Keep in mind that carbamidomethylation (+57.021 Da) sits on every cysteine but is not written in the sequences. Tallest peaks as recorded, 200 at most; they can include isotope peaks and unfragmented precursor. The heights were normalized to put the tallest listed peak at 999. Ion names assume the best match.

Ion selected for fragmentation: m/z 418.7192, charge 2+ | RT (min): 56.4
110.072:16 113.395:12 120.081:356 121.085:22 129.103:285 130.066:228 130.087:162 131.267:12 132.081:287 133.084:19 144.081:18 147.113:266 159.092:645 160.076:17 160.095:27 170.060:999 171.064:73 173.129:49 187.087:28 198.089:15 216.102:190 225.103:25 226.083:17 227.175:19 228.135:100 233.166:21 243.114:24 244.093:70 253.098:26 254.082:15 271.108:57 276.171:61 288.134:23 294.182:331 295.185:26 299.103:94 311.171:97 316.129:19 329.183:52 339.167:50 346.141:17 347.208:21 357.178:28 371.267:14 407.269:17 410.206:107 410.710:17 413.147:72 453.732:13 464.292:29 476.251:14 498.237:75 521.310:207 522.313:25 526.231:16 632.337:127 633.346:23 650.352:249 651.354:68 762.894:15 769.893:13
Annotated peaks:
147.113 y1 +K
294.182 y2 +F
407.269 y3 +L
464.292 y4 +G
521.310 y5 +G
650.352 y6 +E
316.129 b2 +WE
129.103 y1-18
130.087 y1-17
276.171 y2-18
632.337 y6-18
288.134 a2
410.206 prec-17(2+)
226.083 internal EGG-18
228.135 internal GGL
244.093 internal EGG
357.178 internal EGGL
120.081 F immonium
159.092 W immonium
121.085 F immonium M+1
160.095 W immonium M+1
295.185 y2 M+1
410.710 prec-17(2+) M+1
522.313 y5 M+1
633.346 y6-18 M+1
651.354 y6 M+1
Ranking: {"WEGGLFK": "99%"}
Chemical formula: C41H57N9O10
Precursor mass error: +1.2 ppm
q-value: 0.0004
Species: Homo sapiens
Specificity: one end was not made by the enzyme

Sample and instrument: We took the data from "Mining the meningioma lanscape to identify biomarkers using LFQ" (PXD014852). The sample originates from Homo sapiens. The proteins were cleaved with trypsin. Note that the data were acquired on Q Exactive with HCD fragmentation.